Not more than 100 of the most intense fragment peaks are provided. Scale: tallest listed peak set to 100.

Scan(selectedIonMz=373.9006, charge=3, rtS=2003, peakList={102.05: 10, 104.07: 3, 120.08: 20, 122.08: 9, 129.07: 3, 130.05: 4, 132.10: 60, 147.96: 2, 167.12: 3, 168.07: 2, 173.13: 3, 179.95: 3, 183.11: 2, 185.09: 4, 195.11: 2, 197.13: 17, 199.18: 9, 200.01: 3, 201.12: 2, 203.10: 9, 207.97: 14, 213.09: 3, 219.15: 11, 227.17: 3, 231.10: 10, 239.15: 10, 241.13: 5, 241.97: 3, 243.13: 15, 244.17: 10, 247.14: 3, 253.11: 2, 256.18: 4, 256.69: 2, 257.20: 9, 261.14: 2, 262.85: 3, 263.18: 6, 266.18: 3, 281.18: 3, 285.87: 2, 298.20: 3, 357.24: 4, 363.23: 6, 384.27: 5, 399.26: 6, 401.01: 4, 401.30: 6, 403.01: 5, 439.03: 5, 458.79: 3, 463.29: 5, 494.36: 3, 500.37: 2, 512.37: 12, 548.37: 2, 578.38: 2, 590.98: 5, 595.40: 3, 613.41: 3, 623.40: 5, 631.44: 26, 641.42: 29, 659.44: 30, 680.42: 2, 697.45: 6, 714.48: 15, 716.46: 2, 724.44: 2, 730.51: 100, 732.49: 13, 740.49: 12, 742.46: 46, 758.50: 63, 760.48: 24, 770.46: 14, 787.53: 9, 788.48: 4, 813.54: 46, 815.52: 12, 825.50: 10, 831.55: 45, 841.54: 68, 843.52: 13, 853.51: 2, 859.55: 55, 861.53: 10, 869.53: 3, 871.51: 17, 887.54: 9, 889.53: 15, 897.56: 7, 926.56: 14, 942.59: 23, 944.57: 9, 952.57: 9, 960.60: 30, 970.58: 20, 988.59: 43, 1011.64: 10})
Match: VRKKFVTEL (prob. 0.99)
Mods: none
Formula: C52H90N14O13
Monoisotopic mass: 1118.6812 Da
Precursor mass error: -1.1 ppm
Explained intensity: 53%
Cleavages seen: 7 of 8
Source protein: Protein furry homolog-like (FRYL, O94915)
Species: Homo sapiens
Explained peaks:
- 102.05: Imm-E
- 120.08: b2-NH3^2
- 132.10: y1
- 239.15: b2-NH3
- 243.13: y2-H2O
- 256.18: b2
- 256.69: b4^2
- 261.14: y2
- 384.27: b3
- 494.36: b4-H2O
- 512.37: b4
- 631.44: a5
- 641.42: b5-H2O
- 659.44: b5
- 730.51: a6
- 740.49: b6-H2O
- 758.50: b6
- 831.55: a7
- 841.54: b7-H2O
- 859.55: b7
- 960.60: a8
- 970.58: b8-H2O
- 988.59: b8

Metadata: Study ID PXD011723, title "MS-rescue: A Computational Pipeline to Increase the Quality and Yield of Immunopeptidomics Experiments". The sample derives from Homo sapiens. Sample preparation did not include digestion with a protease. Spectra from Orbitrap Fusion Lumos.